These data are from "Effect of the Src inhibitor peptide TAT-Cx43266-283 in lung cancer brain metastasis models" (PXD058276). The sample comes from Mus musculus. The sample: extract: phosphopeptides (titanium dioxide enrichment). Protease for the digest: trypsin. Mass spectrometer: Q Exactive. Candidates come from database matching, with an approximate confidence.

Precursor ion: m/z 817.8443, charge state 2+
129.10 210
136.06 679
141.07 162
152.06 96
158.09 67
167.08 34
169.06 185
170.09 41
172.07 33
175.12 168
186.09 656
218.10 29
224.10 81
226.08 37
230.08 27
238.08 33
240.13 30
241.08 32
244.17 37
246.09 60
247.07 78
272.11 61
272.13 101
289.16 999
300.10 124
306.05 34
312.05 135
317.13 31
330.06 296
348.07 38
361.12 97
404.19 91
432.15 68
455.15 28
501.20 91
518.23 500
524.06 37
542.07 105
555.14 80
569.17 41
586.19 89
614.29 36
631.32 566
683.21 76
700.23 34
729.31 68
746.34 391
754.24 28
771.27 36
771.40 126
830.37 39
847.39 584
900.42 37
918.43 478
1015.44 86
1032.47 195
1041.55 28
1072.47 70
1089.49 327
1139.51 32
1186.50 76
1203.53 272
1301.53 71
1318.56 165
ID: ANMDNGNATDINDNR
Confidence in the match: 0.99
PTMs: none | Chemical formula: C61H99N23O28S | Calculated monoisotopic mass: 1633.6751 Da | Error: -0.6 ppm | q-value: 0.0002 | Species: Mus musculus | Precursor neutral mass: 1633.674 Da
Assigned peaks:
158.09: a2+
169.06: b2-NH3+
172.07: int. NG
175.12: y1+
186.09: b2+
218.10: int. NM-CO
230.08: int. DN
246.09: int. NM
247.07: int. MD
272.13: y2-NH3+
289.16: y2+
300.10: b3-NH3+
317.13: b3+
361.12: int. NMD
404.19: y3+
432.15: b4+
501.20: y4-NH3+
518.23: y4+
586.19: b6-NH3+
614.29: y5-NH3+
631.32: y5+
700.23: b7-NH3+
729.31: y6-NH3+
746.34: y6+
771.27: b8-NH3+
830.37: y7-NH3+
847.39: y7+
900.42: y8-H2O+
918.43: y8+
1015.44: y9-NH3+
1032.47: y9+
1072.47: y10-NH3+
1089.49: y10+
1186.50: y11-NH3+
1203.53: y11+
1301.53: y12-NH3+
1318.56: y12+